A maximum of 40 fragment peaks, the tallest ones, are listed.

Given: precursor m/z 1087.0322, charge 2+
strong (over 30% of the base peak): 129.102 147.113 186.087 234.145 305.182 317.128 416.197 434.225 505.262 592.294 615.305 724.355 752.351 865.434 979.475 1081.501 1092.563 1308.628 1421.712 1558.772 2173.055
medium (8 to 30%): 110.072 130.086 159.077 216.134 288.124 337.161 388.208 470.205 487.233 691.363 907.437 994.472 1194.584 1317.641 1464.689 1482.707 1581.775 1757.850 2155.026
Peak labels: 147.11 y1, 234.15 y2, 305.18 y3, 434.23 y4, 505.26 y5, 592.29 y6, 691.36 y7, 907.44 y9, 994.47 y10, 1081.50 y11, 1194.58 y12, 1308.63 y13, 1421.71 y14, 1558.77 y15, 186.09 b2, 317.13 b3, 416.20 b4, 487.23 b5, 752.35 b7, 865.43 b8, 979.48 b9, 1092.56 b10, 1482.71 b14, 1581.78 b15, 129.10 y1-18, 130.09 y1-17, 216.13 y2-18, 470.21 b5-17, 1464.69 b14-18, 724.36 a7, 2173.06 parent, 159.08 int. SA, 337.16 int. AQH, 110.07 imm(H)
Best hit: ANMVAQHLNLSSSEVSAEASK [0.99]
Modifications: none; Elemental formula: C89H149N27O34S; Mass error: +0.8 ppm; Matched intensity: 91%; Cleavages seen: 18 of 20

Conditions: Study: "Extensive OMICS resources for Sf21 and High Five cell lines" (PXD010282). Organisms in this study: Spodoptera frugiperda and Trichoplusia ni. Conditions of this sample: strain: Sf21; material: cells; extract: tryptic peptides, high pH reversed-phase prefractionated; method: MaxQuant Andromeda peak list, HCD FTMS. Digest: trypsin. The peak lists were processed by MaxQuant, which moves fragments of known charge to their 1+ m/z.